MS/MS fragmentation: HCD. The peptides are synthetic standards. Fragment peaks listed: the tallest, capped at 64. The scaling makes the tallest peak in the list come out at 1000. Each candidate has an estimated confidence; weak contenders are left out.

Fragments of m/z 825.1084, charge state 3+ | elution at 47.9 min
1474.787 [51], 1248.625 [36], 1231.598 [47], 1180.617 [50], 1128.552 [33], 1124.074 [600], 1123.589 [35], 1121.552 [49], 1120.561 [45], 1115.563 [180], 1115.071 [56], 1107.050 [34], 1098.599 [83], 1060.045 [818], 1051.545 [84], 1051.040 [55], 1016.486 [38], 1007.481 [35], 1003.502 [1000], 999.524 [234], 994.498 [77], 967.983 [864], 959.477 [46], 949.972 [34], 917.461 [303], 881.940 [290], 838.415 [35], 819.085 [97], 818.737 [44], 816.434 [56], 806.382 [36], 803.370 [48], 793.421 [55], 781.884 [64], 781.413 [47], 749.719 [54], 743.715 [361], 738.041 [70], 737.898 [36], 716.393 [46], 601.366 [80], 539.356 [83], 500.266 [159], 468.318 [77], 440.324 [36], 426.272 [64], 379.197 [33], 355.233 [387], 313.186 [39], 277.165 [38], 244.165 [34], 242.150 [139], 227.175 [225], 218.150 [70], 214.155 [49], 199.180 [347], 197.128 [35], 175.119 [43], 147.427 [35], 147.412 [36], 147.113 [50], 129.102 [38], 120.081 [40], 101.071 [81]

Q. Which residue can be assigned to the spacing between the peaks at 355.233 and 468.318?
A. The peaks are 113.085 apart, matching leucine or isoleucine (L/I) with residue mass 113.084.

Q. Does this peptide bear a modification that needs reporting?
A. No, there is none to report.

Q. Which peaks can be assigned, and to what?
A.
| m/z | ion |
|---|---|
| 101.071 | imm. Q |
| 129.102 | y1-18 |
| 147.113 | y1 |
| 199.180 | a2 |
| 214.155 | int. LQ-28 |
| 218.150 | y2 |
| 227.175 | b2 |
| 242.150 | int. LQ |
| 313.186 | int. QLA |
| 355.233 | b3 |
| 426.272 | int. LQLA |
| 440.324 | a4 |
| 468.318 | b4 |
| 500.266 | y9^2 |
| 539.356 | b5 |
| 601.366 | y6 |
| 716.393 | y7 |
| 737.898 | b13^2 |
| 749.719 | y20^3 |
| 781.884 | y13^2 |
| 881.940 | y15^2 |
| 917.461 | y16^2 |
| 959.477 | y17-17^2 |
| 967.983 | y17^2 |
| 994.498 | y18-18^2 |
| 999.524 | y9 |
| 1003.502 | y18^2 |
| 1051.040 | y19-18^2 |
| 1051.545 | y19-18^2 M+1 |
| 1060.045 | y19^2 |
| 1115.071 | y20-18^2 |
| 1115.563 | y20-17^2 |
| 1124.074 | y20^2 |
| 1180.617 | y21^2 |
| 1474.787 | b13 |

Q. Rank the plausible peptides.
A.
  LLQLATASIDRYEPWDQAALAK 0.99